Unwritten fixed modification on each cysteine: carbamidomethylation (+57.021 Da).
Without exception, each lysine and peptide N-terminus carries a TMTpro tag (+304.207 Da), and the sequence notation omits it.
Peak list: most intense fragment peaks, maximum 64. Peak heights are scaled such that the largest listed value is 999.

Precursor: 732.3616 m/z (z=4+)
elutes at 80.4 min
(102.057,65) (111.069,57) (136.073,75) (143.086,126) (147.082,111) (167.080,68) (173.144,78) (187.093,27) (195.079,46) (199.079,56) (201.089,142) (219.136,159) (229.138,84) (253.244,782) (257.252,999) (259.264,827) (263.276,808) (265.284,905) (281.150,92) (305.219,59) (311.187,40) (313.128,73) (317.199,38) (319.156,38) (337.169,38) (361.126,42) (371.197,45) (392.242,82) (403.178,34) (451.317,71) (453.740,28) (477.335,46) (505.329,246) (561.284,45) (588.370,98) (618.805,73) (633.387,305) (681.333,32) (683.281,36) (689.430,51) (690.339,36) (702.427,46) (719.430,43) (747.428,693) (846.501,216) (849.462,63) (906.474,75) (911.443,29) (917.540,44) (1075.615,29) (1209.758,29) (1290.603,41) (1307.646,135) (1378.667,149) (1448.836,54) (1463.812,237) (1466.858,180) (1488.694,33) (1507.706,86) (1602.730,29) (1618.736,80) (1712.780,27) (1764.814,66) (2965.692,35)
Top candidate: SIQNVAASSEQEAADSQGCTHK (secure)
Molecular formula: C107[13C]14H198N32[15N]4O45S
Share of listed intensity explained: 29%
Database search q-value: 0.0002
Measured neutral mass: 2925.417 Da
Residues whose order the peaks leave open: A7-S8, E10-Q11, S16-Q17
Peak annotations: {"y1": 451.317, "y2": 588.370, "y3": 689.430, "y4": 849.462, "y5": 906.474, "y5(2+)": 453.740, "y7(2+)": 561.284, "y8(2+)": 618.805, "y9": 1307.646, "y10": 1378.667, "y11": 1507.706, "y13": 1764.814, "b1": 392.242, "b2": 505.329, "b3": 633.387, "b4": 747.428, "b5": 846.501, "b6": 917.540, "b8": 1075.615, "y9-17": 1290.603, "y10-17(2+)": 681.333, "y12-17": 1618.736, "a2": 477.335, "a4": 719.430}

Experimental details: The sample originates from Cricetulus griseus. Experimental condition: run type: fraction series; strain: CHO-K1 GS; material: cells; extract: tryptic peptides, high pH reversed-phase fraction; fraction: fraction 2. Enzyme: trypsin. Acquisition instrument: timsTOF Pro.